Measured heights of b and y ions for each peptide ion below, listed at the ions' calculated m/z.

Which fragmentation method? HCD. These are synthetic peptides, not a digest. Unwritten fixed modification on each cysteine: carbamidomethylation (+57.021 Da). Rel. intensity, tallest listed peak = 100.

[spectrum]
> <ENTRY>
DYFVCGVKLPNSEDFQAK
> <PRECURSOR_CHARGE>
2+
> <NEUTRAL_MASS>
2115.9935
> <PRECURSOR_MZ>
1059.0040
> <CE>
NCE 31
	(1035.474, 100) y9
	(426.166, 67) b3
	(1082.534, 47) b9
	(279.098, 44) b2
	(1148.558, 33) y10
	(1276.653, 30) y11
	(493.277, 26) y4
	(525.234, 23) b4
	(218.150, 21) y2
	(841.355, 21) b7
	(1432.743, 21) y13
	(742.286, 16) b6
	(796.891, 16) y14^2+
	(608.304, 14) y5
	(846.425, 12) y15^2+
	(919.959, 12) y16^2+
	(1001.491, 12) y17^2+
	(346.208, 9) y3
	(824.378, 9) y7
	(1592.774, 9) y14
	(147.113, 5) y1
	(737.346, 5) y6
	(938.421, 5) y8

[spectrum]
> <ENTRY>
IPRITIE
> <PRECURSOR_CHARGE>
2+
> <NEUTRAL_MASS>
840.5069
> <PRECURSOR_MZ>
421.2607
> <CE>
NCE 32
	(728.430, 100) y6
	(581.377, 64) b5
	(148.060, 47) y1
	(694.461, 11) b6
	(631.377, 8) y5
	(367.245, 7) b3
	(261.145, 6) y2
	(480.329, 5) b4
	(291.192, 4) b5^2+
	(364.719, 3) y6^2+
	(211.144, 2) b2

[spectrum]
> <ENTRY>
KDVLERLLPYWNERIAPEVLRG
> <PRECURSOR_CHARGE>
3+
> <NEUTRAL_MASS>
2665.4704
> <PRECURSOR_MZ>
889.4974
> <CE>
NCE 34
	(741.425, 100) y7
	(670.388, 82) y6
	(850.449, 79) y14^2+
	(444.293, 76) y4
	(854.509, 75) y8
	(244.129, 47) b2
	(505.809, 43) y9^2+
	(343.198, 31) b3
	(232.140, 26) y2
	(345.224, 19) y3
	(335.698, 16) y6^2+
	(371.216, 13) y7^2+
	(456.282, 12) b4
	(585.324, 12) b5
	(427.758, 10) y8^2+
	(532.827, 10) b9^2+
	(627.352, 10) y11^2+
	(570.330, 9) y10^2+
	(573.336, 9) y5
	(484.300, 7) b8^2+
	(614.358, 7) b10^2+
	(720.391, 7) y12^2+
	(764.420, 6) b12^2+
	(801.923, 6) y13^2+
	(707.398, 4) b11^2+

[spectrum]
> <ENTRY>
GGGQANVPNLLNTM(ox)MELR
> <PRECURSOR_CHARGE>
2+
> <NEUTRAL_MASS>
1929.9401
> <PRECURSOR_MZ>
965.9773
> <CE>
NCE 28
	(1347.676, 100) y11
	(584.279, 38) b7
	(910.412, 11) y7
	(674.342, 8) y11^2+
	(1023.496, 8) y8
	(371.167, 6) b5
	(485.210, 6) b6
	(1446.744, 6) y12
	(300.130, 4) b4
	(796.369, 4) y6
	(1560.787, 4) y13
	(175.119, 3) y1
	(908.458, 3) b10
	(1021.543, 3) b11
	(1136.580, 3) y9
	(288.203, 2) y2
	(417.246, 2) y3
	(695.321, 2) y5
	(723.876, 2) y12^2+
	(1250.623, 2) y10
	(1631.824, 2) y14
	(681.331, 1) b8

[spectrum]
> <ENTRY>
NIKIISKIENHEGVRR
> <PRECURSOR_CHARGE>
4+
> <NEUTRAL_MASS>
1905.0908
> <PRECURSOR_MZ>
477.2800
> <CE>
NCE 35
	(498.752, 100) y8^2+
	(555.294, 99) y9^2+
	(662.858, 94) y11^2+
	(719.400, 79) y12^2+
	(434.231, 44) y7^2+
	(560.329, 42) y14^3+
	(175.119, 41) y1
	(775.942, 31) y13^2+
	(619.342, 25) y10^2+
	(469.313, 20) b4
	(517.630, 19) y13^3+
	(244.159, 18) y4^2+
	(442.241, 18) y11^3+
	(479.936, 17) y12^3+
	(228.134, 14) b2
	(377.209, 14) y6^2+
	(487.310, 14) y4
	(413.230, 9) y10^3+
	(370.532, 7) y9^3+
	(710.401, 7) b12^2+
	(356.229, 6) b3
	(582.397, 6) b5
	(308.680, 5) y5^2+
	(616.353, 4) y5
	(598.023, 3) y15^3+
	(669.429, 3) b6
	(473.937, 2) b12^3+
	(578.000, 2) b15^3+
	(753.411, 2) y6
	(839.989, 2) y14^2+
	(867.454, 2) y7
	(289.823, 1) y7^3+
	(797.524, 1) b7

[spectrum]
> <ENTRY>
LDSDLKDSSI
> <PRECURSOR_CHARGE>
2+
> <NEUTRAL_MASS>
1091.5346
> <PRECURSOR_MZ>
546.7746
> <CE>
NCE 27
	(864.431, 100) y8
	(229.118, 79) b2
	(979.458, 66) y9
	(961.447, 35) b9
	(132.102, 29) y1
	(662.372, 27) y6
	(549.288, 23) y5
	(219.134, 20) y2
	(777.399, 18) y7
	(874.415, 14) b8
	(431.177, 12) b4
	(316.150, 10) b3

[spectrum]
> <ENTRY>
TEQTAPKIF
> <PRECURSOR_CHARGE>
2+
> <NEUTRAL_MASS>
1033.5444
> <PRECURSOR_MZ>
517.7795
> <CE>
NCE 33
	(504.318, 100) y4
	(231.098, 53) b2
	(166.086, 40) y1
	(676.403, 29) y6
	(575.355, 28) y5
	(804.461, 20) y7
	(279.170, 15) y2
	(407.265, 15) y3
	(359.156, 11) b3
	(288.181, 5) y5^2+
	(460.204, 4) b4
	(869.473, 4) b8

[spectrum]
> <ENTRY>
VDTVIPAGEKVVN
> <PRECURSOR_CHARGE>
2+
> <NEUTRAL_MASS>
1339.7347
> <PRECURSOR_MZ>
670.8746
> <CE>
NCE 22
	(813.446, 100) y8
	(528.303, 41) b5
	(415.219, 31) b4
	(604.848, 15) b12^2+
	(926.531, 15) y9
	(316.150, 10) b3
	(555.314, 7) b11^2+
	(133.061, 6) y1
	(1109.620, 6) b11
	(215.103, 5) b2
	(232.129, 4) y2
	(407.227, 4) y8^2+
	(463.769, 3) y9^2+
	(645.357, 3) y6
	(1208.688, 3) b12
	(625.356, 2) b6
	(459.293, 1) y4
	(716.394, 1) y7
	(1025.599, 1) y10